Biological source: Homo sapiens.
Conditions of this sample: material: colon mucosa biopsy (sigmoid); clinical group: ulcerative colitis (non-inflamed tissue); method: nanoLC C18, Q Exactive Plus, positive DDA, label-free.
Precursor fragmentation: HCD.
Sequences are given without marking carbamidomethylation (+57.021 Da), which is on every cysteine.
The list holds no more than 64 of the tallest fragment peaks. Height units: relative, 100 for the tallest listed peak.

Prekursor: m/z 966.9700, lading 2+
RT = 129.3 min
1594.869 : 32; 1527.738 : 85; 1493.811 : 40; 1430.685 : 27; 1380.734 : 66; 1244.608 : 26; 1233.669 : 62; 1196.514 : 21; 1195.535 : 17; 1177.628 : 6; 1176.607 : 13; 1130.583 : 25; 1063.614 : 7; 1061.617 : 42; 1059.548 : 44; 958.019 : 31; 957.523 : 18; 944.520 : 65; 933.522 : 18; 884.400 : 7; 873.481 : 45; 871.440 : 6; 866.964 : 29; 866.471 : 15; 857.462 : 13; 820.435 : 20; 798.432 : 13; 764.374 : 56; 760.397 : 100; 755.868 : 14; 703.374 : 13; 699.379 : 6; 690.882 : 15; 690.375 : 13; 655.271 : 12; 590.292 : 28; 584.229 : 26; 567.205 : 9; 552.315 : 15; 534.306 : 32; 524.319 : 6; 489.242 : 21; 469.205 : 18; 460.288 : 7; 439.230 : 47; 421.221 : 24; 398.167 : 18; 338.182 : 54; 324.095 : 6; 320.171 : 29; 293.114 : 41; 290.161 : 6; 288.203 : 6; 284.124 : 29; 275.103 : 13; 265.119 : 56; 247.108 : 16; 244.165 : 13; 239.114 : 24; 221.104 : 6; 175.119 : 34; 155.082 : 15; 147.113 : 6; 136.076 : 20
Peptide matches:
* EYLPGENADALGLTGQER: confident
Mods: none
Precursor error: +1.5 ppm
Bond coverage: 12 of 17
Taxon: Homo sapiens
Precursor neutral mass: 1931.925 Da
Order taken from the database: E1-Y2, G5-N7, G15-E17
Labelled peaks:
136.08	immonium Y
155.08	int. PG
175.12	y1
265.12	a2
275.10	b2-18
284.12	int. PGE
293.11	b2
398.17	int. PGEN
469.21	int. PGENA
489.24	y4
584.23	int. PGENAD
590.29	y5
703.37	y6
755.87	y15-17^2
760.40	y7
764.37	y15^2
873.48	y8
944.52	y9
1059.55	y10
1130.58	y11
1430.69	y14
1527.74	y15